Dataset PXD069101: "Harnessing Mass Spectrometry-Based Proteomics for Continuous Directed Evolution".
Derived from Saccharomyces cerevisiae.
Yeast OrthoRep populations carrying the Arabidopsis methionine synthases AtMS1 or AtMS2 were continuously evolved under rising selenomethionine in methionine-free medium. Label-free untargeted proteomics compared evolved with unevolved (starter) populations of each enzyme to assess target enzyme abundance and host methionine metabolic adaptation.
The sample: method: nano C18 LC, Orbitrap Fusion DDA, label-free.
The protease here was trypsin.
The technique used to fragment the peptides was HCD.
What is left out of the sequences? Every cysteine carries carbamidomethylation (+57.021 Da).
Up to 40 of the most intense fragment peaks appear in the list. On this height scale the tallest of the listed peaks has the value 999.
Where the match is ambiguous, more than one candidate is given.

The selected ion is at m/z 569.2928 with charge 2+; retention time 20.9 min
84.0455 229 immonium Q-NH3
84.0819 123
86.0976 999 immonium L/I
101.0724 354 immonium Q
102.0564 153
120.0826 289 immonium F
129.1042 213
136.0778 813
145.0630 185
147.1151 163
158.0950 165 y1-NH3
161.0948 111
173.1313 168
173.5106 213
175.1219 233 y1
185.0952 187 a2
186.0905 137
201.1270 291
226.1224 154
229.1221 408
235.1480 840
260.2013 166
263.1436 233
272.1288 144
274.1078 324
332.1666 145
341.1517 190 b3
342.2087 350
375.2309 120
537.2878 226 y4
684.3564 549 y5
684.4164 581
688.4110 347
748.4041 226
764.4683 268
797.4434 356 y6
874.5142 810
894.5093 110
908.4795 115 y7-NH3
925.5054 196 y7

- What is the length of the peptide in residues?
  9 residues.

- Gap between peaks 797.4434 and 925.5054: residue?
  Between the peaks lies a gap of 128.0620, matching glutamine (Q), for which the residue mass is 128.0586.

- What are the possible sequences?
  DPQLFSQFR (99%)